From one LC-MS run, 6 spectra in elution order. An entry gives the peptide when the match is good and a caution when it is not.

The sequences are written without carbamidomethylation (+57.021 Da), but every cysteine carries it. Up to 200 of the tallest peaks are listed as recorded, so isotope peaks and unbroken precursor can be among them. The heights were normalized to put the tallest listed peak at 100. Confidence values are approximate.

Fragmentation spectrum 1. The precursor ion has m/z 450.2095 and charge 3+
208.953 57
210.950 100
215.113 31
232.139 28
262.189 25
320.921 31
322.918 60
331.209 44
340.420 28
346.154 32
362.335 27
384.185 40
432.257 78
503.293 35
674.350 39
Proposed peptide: M[+15.9949]AAHTM[+15.9949]GNATVGR
Posterior probability: 0.90
Intensity explained: 33%
What each peak is:
- y_2-NH3, 215.11
- y_2, 232.14
- y_3, 331.21
- y_4, 432.26
- y_5, 503.29

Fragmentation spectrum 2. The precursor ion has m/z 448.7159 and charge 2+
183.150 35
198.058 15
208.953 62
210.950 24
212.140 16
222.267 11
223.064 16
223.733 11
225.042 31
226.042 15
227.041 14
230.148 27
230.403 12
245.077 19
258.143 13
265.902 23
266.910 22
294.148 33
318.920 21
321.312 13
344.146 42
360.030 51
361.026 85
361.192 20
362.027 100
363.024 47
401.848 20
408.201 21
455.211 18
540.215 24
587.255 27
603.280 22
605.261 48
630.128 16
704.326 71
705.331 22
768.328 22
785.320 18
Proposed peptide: KVEDMM[+15.9949]K
Posterior probability: 0.60
What each peak is:
- y_2-CH4SO, 230.15
- y_2, 294.15
- y_3-CH4SO, 361.19
- b_4-NH3, 455.21
- y_4, 540.22
- b_5, 603.28
- y_5-CH4SO, 605.26
- y_6-CH4SO, 704.33
- y_6-CH4SO isotope, 705.33
- y_6, 768.33

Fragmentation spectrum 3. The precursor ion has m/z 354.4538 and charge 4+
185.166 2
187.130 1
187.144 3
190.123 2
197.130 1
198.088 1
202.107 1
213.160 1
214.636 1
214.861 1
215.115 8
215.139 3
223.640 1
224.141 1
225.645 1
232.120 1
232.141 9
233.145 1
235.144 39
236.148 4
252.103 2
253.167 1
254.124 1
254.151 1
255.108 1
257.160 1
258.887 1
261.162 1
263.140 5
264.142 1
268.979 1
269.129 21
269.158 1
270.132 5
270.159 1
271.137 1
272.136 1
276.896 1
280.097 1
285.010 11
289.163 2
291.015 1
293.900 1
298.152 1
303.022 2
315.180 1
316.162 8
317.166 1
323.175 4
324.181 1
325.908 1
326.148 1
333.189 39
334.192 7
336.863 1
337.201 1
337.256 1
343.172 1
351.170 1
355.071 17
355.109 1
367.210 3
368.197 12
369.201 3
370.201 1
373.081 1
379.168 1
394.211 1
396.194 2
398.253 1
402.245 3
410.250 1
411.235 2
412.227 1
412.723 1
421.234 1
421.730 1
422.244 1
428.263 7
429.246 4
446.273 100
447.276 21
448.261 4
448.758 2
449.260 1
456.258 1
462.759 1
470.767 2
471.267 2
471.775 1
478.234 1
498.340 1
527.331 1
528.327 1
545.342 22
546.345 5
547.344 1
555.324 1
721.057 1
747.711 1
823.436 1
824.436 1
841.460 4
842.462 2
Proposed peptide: TLAPAVERMLSAR
Posterior probability: 0.90
Intensity explained: 46%
What each peak is:
- a_2, 187.14
- b_2-H2O, 197.13
- y_4-H2O^2, 214.64
- b_2, 215.14
- y_4^2, 223.64
- y_4^2 isotope, 224.14
- y_5^2, 289.16
- y_3-H2O, 315.18
- y_3-NH3, 316.16
- y_3-NH3 isotope, 317.17
- y_3, 333.19
- y_3 isotope, 334.19
- y_6^2, 367.21
- b_8-NH3^2, 411.24
- y_4-H2O, 428.26
- y_4-NH3, 429.25
- y_4, 446.27
- y_4 isotope, 447.28
- internal AVER, 456.26

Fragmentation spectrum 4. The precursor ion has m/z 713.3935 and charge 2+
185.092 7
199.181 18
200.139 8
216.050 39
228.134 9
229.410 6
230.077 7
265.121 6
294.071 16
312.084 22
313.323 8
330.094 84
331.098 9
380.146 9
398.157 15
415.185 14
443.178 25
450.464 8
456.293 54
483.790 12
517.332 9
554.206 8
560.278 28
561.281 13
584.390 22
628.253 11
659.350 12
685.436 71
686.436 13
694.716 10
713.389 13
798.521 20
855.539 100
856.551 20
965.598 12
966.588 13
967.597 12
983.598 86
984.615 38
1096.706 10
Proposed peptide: GGDNVQVAVVPKDK
Posterior probability: 0.90
Intensity explained: 34%
What each peak is:
- b_3, 230.08
- y_9-NH3^2, 483.79
- y_6, 685.44
- y_6 isotope, 686.44
- precursor^2, 713.39
- y_8, 855.54
- y_9, 983.60

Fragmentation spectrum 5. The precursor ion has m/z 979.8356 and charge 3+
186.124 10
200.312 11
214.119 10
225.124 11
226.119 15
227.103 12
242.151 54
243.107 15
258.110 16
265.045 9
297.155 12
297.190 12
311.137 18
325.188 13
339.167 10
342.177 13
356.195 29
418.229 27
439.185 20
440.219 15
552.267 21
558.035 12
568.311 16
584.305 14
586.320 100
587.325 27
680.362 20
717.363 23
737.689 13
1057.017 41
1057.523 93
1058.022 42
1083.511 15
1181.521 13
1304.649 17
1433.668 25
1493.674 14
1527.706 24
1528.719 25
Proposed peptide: LQNVEQLPPDEIKELCQSVMPAGVDK
Posterior probability: 0.90
Intensity explained: 77%
What each peak is:
- internal NV-CO, 186.12
- internal NV, 214.12
- b_2-NH3, 225.12
- internal PAG, 226.12
- b_2, 242.15
- internal QN, 243.11
- internal EQ, 258.11
- internal PAGV, 325.19
- b_3-NH3, 339.17
- internal QNV, 342.18
- b_3, 356.20
- y_4, 418.23
- internal PPDE, 439.19
- internal PPDEI, 552.27
- y_6-H2O, 568.31
- b_5, 584.31
- y_6, 586.32
- y_6 isotope, 587.33
- internal PPDEIK, 680.36
- y_7, 717.36
- y_19^2, 1057.02
- y_19^2 isotope, 1057.52
- y_19^2 2nd isotope, 1058.02
- y_12, 1304.65
- y_13, 1433.67

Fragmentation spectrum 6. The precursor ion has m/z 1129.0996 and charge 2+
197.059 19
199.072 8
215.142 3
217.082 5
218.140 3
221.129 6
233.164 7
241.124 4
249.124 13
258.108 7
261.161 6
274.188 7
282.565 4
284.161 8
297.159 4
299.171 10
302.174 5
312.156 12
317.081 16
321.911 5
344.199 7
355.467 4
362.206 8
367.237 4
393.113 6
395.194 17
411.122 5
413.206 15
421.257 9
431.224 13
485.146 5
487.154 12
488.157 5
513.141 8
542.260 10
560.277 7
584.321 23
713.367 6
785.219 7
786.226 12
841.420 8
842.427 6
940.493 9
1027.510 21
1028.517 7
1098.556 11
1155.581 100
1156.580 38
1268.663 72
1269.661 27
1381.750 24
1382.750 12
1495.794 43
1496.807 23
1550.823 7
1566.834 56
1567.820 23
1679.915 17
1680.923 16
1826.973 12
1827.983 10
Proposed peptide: ESLTFLANLLGASVQEYFVR
Posterior probability: 0.99
Intensity explained: 77%
What each peak is:
- b_2-H2O, 199.07
- b_2, 217.08
- internal TF-CO, 221.13
- internal FL-CO, 233.16
- internal TF, 249.12
- internal QE, 258.11
- internal FL, 261.16
- y_2, 274.19
- internal LAN, 299.17
- a_3, 302.17
- b_3-H2O, 312.16
- internal LTF-H2O, 344.20
- internal LTF, 362.21
- b_4-H2O, 413.21
- y_3, 421.26
- b_5-H2O, 560.28
- y_4, 584.32
- y_5, 713.37
- y_6, 841.42
- y_6 isotope, 842.43
- y_7, 940.49
- y_8, 1027.51
- y_8 isotope, 1028.52
- y_9, 1098.56
- y_10, 1155.58
- y_10 isotope, 1156.58
- y_11, 1268.66
- y_11 isotope, 1269.66
- y_12, 1381.75
- y_12 isotope, 1382.75
- y_13, 1495.79
- y_13 isotope, 1496.81
- y_14, 1566.83
- y_15, 1679.92
- y_15 isotope, 1680.92
- y_16, 1826.97
- y_16 isotope, 1827.98

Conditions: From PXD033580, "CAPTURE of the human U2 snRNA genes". In terms of species, the sample is from Homo sapiens. Sample conditions: strain: HEK293 stably expressing dCas9BAP and BirA; material: crosslinked chromatin; treatment: PSE guide RNA (G6); time: 24 h after guide transfection; extract: streptavidin pull-down of biotinylated dCas9. Peptides were produced with trypsin as the protease. Instrument: Q Exactive; fragmentation: HCD.